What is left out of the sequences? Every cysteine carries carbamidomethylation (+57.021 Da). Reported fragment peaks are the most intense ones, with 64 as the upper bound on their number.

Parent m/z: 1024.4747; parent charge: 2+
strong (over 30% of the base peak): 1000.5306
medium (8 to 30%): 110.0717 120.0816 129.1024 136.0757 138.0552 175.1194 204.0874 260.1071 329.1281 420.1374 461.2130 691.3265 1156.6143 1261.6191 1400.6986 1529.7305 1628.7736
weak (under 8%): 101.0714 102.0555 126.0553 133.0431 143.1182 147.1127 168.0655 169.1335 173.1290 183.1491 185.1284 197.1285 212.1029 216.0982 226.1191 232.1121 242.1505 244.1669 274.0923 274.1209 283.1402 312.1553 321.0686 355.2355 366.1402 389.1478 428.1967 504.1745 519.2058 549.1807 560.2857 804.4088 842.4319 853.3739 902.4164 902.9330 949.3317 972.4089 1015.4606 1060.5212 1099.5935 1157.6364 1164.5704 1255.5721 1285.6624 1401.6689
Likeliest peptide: VCCVEDEGVPVIMVCGPK (99%)
Modifications: only the fixed ones
Chemical formula: C85H142N22O28S4
Bond coverage: 14 of 17
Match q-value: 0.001
From protein: Polynucleotide 5'-hydroxyl-kinase NOL9 (NOL9, A0A8V0Z2D6)
Residues: 242-259
Organism: Gallus gallus
Observed mass: 2046.935 Da
Residues the ladder does not order: V1-C2, P10-V11, C15-G16
Explained peaks: 147.1127 -> y1 | 244.1669 -> y2 | 461.2130 -> y4 | 560.2857 -> y5 | 691.3265 -> y6 | 804.4088 -> y7 | 1000.5306 -> y9 | 1099.5935 -> y10 | 1156.6143 -> y11 | 1285.6624 -> y12 | 1400.6986 -> y13 | 1529.7305 -> y14 | 260.1071 -> b2 | 420.1374 -> b3 | 519.2058 -> b4 | 949.3317 -> b8 | 129.1024 -> y1-18 | 232.1121 -> a2 | 1015.4606 -> precursor-18(2+) | 169.1335 -> VP-28 internal | 197.1285 -> VP internal | 321.0686 -> CC internal | 389.1478 -> CVE internal | 504.1745 -> CVED internal | 549.1807 -> CCVE internal | 102.0555 -> immonium E | 133.0431 -> immonium C(cam)

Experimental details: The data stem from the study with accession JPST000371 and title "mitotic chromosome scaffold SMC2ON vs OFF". The specimen is from Gallus gallus. Protein digestion was performed with trypsin. Tandem mass spectra were obtained on LTQ Orbitrap Velos.